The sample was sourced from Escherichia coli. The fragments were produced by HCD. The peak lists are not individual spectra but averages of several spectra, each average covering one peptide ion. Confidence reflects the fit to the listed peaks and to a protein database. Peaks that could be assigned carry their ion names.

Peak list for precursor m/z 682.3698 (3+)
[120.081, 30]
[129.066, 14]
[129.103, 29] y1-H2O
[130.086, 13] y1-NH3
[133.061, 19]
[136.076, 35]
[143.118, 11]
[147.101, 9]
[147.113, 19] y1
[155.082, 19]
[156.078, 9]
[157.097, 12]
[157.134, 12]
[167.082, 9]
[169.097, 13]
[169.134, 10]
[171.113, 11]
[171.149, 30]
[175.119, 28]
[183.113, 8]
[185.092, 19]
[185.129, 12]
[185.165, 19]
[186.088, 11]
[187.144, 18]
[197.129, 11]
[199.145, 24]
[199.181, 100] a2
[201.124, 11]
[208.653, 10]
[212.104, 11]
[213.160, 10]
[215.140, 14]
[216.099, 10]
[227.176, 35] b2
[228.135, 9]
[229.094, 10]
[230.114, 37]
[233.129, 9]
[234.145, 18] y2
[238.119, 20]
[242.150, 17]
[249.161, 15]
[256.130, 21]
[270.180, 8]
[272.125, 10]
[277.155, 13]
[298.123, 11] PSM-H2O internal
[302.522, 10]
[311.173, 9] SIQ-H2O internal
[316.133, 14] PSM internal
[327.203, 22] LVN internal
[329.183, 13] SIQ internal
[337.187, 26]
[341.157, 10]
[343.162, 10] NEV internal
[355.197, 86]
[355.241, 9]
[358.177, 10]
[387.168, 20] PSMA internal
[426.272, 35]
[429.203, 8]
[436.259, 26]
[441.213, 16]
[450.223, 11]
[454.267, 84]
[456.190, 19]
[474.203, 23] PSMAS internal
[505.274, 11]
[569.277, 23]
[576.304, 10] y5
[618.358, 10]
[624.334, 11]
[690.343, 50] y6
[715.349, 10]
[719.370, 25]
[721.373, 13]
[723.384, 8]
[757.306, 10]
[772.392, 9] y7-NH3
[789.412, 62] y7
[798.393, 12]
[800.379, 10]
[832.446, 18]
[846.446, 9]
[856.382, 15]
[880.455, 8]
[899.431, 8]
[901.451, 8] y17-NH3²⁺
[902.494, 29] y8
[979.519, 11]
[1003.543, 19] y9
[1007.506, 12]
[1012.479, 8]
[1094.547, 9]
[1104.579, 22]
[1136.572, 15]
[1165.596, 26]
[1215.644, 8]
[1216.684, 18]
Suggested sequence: LIPSMASIQTTLVNNEVSK - almost certain, 99%
Formula: C88H153N23O30S; Calculated mass: 2044.0874 Da; Protein's organism: Escherichia coli